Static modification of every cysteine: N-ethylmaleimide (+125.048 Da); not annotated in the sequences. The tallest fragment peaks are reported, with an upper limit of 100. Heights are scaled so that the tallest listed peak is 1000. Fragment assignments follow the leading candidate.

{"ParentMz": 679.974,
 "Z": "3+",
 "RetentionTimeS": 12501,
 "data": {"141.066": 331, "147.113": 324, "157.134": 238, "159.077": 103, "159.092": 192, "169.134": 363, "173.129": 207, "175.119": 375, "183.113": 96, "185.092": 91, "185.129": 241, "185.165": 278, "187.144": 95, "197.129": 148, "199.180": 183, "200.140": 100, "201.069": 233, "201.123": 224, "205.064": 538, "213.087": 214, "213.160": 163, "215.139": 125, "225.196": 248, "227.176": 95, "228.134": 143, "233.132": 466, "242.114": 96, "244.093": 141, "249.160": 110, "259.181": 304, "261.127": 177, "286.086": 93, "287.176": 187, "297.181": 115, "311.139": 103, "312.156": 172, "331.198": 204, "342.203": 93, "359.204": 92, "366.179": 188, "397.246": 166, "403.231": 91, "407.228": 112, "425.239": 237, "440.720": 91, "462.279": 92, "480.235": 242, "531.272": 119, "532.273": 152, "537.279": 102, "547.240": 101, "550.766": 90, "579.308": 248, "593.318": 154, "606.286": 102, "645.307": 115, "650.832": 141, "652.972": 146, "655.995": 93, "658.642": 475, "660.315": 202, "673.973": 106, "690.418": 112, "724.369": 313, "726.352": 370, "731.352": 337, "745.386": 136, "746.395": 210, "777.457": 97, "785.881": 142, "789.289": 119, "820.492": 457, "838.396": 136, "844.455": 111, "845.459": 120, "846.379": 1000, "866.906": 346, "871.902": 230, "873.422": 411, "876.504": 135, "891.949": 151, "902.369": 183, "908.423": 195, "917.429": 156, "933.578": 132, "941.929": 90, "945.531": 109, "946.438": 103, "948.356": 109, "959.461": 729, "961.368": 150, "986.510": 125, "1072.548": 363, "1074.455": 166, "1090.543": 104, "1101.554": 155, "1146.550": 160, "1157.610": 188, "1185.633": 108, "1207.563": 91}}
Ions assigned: 175.119 [y1], 531.272 [y3], 660.315 [y4], 731.352 [y5], 366.179 [y5++], 846.379 [y6], 959.461 [y7], 480.235 [y7++], 1072.548 [y8], 1185.633 [y9], 593.318 [y9++], 650.832 [y10++], 724.369 [y11++], 838.396 [y12++], 866.906 [y13++], 917.429 [y14++], 205.064 [b2], 908.423 [y14-H2O++], 141.066 [b2-CH4SO], 242.114 [b3-CH4SO], 789.289 [b7-CH4SO], 902.369 [b8-CH4SO], 948.356 [b8-H2O], 658.642 [p-CH4SO+++], 673.973 [p-H2O+++], 342.203 [internal DLL]
Leading candidate: M[+15.9949]GTGCFDLLLDAEKCR - confident
Modified residues: oxidation on M1; Formula: C86H136N22O29S3; Share of listed intensity explained: 36%; Precursor neutral mass: 2036.900 Da; Order taken from the database: M1-G2, K14-C15
Another precursor seems to contribute: M[+15.9949]LSQYREWNEFLNIFGHEAGQK/4 at m/z 679.08, with 147.113 [y1], 261.127 [b2], 403.231 [y4], 532.273 [y5], 726.352 [y7], 873.422 [y8], 986.510 [y9]

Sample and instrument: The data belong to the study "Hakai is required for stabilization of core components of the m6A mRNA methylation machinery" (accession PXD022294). The sample was obtained from Drosophila melanogaster. Experimental condition: strain: S2R+; material: cells; genotype: control knockdown (lacZ dsRNA). The proteins underwent trypsin digestion. MS instrument: Q Exactive Plus | fragmentation: HCD.